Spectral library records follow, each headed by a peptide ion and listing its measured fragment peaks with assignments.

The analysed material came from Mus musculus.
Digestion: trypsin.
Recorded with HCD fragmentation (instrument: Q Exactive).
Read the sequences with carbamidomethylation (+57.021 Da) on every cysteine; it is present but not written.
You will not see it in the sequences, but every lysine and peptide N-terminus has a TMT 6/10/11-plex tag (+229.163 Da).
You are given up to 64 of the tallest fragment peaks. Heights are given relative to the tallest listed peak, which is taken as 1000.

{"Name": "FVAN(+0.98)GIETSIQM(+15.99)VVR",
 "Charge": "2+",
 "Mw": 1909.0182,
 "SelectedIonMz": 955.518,
 "msms": [[112.087,25,"R-NH3 immonium"],[120.081,22,"F immonium"],[142.098,26],[158.093,43,"y1-NH3"],[173.150,35],[175.119,227,"y1"],[175.157,21],[176.160,59],[186.153,60],[188.160,82],[195.076,41],[199.155,55],[212.103,34],[213.087,22],[229.166,22],[230.170,1000,"cleaved tag"],[243.145,32],[257.161,41,"y2-NH3"],[258.169,26],[274.187,34,"y2"],[311.172,30],[349.244,351,"a1"],[371.241,23],[373.256,34,"y3"],[376.273,28],[377.239,802,"b1"],[448.312,164,"a2"],[456.292,38,"y4-CH4SO"],[475.324,25],[476.307,457,"b2"],[519.350,37,"a3"],[547.344,247,"b3"],[557.292,43],[564.371,22],[565.354,74],[566.301,22],[584.352,28,"y5-CH4SO"],[590.387,40],[662.371,688,"b4"],[719.392,94,"b5"],[784.467,26,"y7-CH4SO"],[804.480,29,"a6"],[832.478,67,"b6"],[880.993,30],[885.515,87,"y8-CH4SO"],[902.494,24],[902.995,38],[915.016,22],[923.517,221,"precursor-CH4SO++"],[924.019,347,"precursor-CH4SO++ 13C"],[961.519,58,"b7"],[1014.560,29,"y9-CH4SO"],[1131.587,33,"b9-H2O"],[1149.597,32,"b9"],[1184.665,407,"y11-CH4SO"],[1282.666,26],[1299.690,83,"y12-CH4SO"],[1300.693,88,"y12-CH4SO 13C"],[1370.728,74,"y13-CH4SO"],[1371.731,81,"y13-CH4SO 13C"],[1469.799,25,"y14-CH4SO"],[1470.797,37,"y14-CH4SO 13C"],[1688.892,25],[1689.902,34]]}
Estimated confidence: very strong

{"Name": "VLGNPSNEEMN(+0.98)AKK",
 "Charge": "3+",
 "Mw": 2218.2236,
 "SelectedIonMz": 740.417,
 "msms": [[158.136,24],[173.150,41],[175.156,24],[176.160,58],[186.153,47],[188.160,85],[229.167,32],[230.170,1000,"cleaved tag"],[299.062,62],[301.244,197,"a1"],[313.244,32],[315.260,54],[329.239,252,"b1"],[343.254,50],[359.028,34],[376.276,247,"y1"],[394.276,32,"y3-NH3++"],[402.789,368,"y3++"],[408.274,100],[430.286,28],[442.323,108,"b2"],[455.319,24],[456.801,57],[458.282,252],[487.308,35],[499.345,314,"b3"],[505.319,153],[513.343,212],[525.824,48,"y5++"],[547.853,77],[556.365,23],[568.403,22],[576.363,27],[585.393,51,"a4"],[590.847,26],[605.365,26],[613.388,225,"b4"],[620.345,35],[647.447,39],[649.452,55],[676.046,38],[676.381,233],[682.055,63],[690.717,95],[733.536,22,"y2"],[735.076,26],[803.931,61,"y10++"],[804.571,58,"y3"],[836.419,25],[889.964,24],[919.595,40,"y4"],[935.507,33],[936.006,50],[944.018,25],[946.005,26,"y13++"],[949.499,23],[1002.462,45],[1019.482,47],[1023.555,37],[1031.559,41],[1032.061,66],[1045.464,44],[1415.668,26,"b11"],[1451.721,23]]}
Estimated confidence: very strong